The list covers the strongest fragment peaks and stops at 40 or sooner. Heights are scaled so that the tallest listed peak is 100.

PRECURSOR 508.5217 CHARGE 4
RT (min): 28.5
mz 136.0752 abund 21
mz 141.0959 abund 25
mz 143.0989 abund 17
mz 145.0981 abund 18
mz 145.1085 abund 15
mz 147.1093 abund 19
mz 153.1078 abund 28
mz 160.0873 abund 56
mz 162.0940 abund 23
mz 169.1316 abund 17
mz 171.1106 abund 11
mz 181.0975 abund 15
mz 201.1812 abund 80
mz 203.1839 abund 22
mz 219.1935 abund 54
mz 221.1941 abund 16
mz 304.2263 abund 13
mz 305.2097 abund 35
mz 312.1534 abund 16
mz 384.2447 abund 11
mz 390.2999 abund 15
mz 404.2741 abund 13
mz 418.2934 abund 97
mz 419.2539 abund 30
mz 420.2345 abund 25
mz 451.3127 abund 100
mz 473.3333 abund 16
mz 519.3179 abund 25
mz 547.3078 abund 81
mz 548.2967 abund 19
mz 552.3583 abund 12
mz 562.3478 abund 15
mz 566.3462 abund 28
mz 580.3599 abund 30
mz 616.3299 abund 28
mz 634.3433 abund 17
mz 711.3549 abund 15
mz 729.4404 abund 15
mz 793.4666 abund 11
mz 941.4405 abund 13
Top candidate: [iTRAQ8plex]-NQSFC[Carbamidomethyl]PTVNLDK[iTRAQ8plex]
Confidence in the match: confident
Other contenders: -
PTMs: an iTRAQ 8-plex tag on the N-terminus, carbamidomethylation on C5 and an iTRAQ 8-plex tag on K12 | Precursor error: -6.9 ppm | Protein: Large ribosomal subunit protein uL15 (Rpl27a, P14115) | Position in protein: 66-77 | Organism: Mus musculus
Peak identities: 305.21 [tag ion]; 419.25 [b_1]; 451.31 [y_1]; 519.32 [a_2]; 547.31 [b_2]; 566.35 [y_2]; 616.33 [b_3-H2O]; 634.34 [b_3]; 793.47 [y_4]; 941.44 [b_5]

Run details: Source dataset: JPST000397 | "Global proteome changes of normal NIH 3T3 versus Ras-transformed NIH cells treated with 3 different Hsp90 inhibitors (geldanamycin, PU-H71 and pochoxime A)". The sample under study is from Mus musculus. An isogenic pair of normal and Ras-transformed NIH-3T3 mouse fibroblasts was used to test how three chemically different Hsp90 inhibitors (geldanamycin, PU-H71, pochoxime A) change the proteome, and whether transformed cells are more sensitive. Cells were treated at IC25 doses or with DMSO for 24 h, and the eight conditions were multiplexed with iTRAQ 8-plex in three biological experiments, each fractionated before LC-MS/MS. Sample details: material: cultured fibroblast cells; time: 24 h treatment; medium: DMEM with 10% fetal bovine serum; mixed in run: normal NIH-3T3 and Ras-transformed NIH-3T3 cells treated with vehicle (DMSO), geldanamycin, PU-H71 or pochoxime A. The peptides come from proteins digested with trypsin. Acquisition was done on TripleTOF 5600.